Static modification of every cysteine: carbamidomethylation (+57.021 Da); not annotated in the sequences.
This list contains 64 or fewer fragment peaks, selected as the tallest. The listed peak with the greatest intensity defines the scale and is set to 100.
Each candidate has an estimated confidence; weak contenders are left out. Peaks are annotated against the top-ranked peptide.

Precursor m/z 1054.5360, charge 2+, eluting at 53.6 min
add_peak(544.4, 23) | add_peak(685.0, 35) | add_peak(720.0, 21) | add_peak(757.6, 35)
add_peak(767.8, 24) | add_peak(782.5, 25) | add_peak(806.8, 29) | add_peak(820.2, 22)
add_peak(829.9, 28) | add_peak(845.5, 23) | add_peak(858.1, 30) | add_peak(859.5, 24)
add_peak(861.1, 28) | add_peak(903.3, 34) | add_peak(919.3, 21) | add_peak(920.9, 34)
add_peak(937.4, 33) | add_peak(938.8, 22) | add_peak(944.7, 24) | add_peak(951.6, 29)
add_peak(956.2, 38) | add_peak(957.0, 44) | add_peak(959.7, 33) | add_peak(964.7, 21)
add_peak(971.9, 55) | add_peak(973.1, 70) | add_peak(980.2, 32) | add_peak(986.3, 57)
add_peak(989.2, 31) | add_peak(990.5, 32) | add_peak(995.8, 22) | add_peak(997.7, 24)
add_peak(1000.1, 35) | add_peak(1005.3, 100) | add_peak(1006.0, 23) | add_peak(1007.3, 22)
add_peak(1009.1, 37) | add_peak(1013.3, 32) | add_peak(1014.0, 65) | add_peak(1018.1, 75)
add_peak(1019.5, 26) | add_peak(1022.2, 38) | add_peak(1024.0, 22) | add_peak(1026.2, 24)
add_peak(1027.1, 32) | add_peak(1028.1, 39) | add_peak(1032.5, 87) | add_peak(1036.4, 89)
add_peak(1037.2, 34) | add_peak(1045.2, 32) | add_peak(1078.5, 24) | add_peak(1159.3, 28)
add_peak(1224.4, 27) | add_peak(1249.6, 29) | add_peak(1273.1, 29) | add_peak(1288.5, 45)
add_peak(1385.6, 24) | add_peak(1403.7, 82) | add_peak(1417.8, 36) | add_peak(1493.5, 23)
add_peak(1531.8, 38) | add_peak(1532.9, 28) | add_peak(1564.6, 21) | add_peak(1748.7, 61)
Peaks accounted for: y5 (544.4); b7 (820.2); y8 (859.5); y17^2 (937.4); precursor-H2O^2 (1045.2); b9 (1078.5); b11 (1249.6); y12 (1288.5); y13-H2O (1385.6); y13 (1403.7); b13 (1417.8); y14 (1531.8); y14 M+1 (1532.9); b14 (1564.6); b16 (1748.7)
Rank 1: FSTQIKDEEGNPAFAIVNK
Assignment confidence: 0.99
Elemental formula: C94H146N24O31
Precursor mass error: -0.5 ppm
Cleavages seen: 9 of 18
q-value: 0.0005
Observed mass: 2107.057 Da

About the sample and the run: Proteins were cut into peptides with trypsin. The data were collected using CID fragmentation. Fragments were measured at unit resolution, so match them within 0.5 m/z.